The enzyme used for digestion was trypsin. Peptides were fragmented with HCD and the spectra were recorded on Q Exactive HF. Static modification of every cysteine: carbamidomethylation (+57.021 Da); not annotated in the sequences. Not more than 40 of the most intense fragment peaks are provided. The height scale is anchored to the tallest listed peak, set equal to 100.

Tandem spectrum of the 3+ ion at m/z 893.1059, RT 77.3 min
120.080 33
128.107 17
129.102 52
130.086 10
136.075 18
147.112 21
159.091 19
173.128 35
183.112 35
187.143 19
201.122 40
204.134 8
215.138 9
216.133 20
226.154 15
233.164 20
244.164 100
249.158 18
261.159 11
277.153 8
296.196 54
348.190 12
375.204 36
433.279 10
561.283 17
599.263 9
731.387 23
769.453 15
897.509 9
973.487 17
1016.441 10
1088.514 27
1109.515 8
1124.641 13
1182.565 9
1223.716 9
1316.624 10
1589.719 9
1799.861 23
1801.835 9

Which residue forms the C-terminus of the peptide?
The residue is lysine (K).

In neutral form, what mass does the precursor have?
It is 2676.296 Da, since (m/z − 1.00728) × 3 gives that value.

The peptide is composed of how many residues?
Number of residues: 24.

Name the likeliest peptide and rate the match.
#1 VTLFSDSKPLGSEDIDNQGLWMPK	99%

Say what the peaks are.
  120.080 immonium F
  129.102 y1-H2O
  130.086 y1-NH3
  147.112 y1
  159.091 immonium W
  173.128 a2
  183.112 b2-H2O
  187.143 int. TL-CO
  201.122 b2
  215.138 int. TL
  216.133 int. SK
  226.154 y2-H2O
  233.164 int. LF-CO
  244.164 y2
  261.159 int. LF
  296.196 b3-H2O
  348.190 int. LFS
  375.204 y3
  561.283 y4
  599.263 int. PLGSED
  731.387 y6
  973.487 y8
  1088.514 y9
  1182.565 y21++
  1316.624 y11
  1589.719 y14
  1799.861 y16
  1801.835 b17-NH3

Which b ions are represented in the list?
b2.

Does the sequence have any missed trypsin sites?
No missed cleavages.

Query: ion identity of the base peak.
m/z 244.164 represents y2, namely the last 2 residues (PK), charge 1+.

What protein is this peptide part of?
MKIAA0187 protein (Bms1, Q6ZQH0), residues 397 to 420.